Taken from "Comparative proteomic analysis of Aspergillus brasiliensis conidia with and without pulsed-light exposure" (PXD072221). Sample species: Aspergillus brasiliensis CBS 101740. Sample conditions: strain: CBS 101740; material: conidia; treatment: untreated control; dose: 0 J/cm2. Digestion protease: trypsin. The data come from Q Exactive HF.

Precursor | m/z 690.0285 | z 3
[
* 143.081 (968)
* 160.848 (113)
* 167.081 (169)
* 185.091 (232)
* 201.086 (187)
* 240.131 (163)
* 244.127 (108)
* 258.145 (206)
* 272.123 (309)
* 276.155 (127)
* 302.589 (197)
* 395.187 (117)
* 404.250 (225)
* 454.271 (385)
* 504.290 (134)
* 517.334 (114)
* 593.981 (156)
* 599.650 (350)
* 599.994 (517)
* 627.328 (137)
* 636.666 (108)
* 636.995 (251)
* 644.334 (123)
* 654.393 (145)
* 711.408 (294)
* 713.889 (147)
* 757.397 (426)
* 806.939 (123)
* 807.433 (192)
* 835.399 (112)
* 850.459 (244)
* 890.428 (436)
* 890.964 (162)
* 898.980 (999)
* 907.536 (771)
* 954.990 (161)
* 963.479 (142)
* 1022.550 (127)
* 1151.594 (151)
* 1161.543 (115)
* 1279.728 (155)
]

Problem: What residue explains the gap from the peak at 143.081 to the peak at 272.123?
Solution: Subtraction gives 129.042, which matches the residue mass of glutamate (E) (129.043).

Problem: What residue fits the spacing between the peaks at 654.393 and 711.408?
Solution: The difference is 57.015, which corresponds to glycine (G), residue mass 57.021.

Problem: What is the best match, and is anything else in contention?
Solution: {"AAEPSVSFKEDPVGHIKEK": "99%"}

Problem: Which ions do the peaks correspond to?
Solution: y16++ (898.980); b2+ (143.081); y8+ (907.536); y13++ (757.397); y8++ (454.271); b3+ (272.123); y6+ (711.408); y15++ (850.459); PS internal (185.091); y3+ (404.250); y2-H2O+ (258.145); y14++ isotope (807.433); AE internal (201.086); PS-H2O internal (167.081); y17-NH3++ (954.990); y10+ (1151.594); y12++ (713.889); y5+ (654.393); PVGHI internal (504.290); y2+ (276.155); y14++ (806.939); b11+ (1161.543); y4+ (517.334); a3+ (244.127)

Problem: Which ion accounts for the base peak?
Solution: That's y16++ at m/z 898.980, in other words the last 16 residues (PSVSFKEDPVGHIKEK), charge 2+.

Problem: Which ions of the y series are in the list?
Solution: y2, y3, y4, y5, y6, y8, y10, y12, y13, y14, y15 and y16.

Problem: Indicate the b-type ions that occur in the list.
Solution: b2, b3 and b11.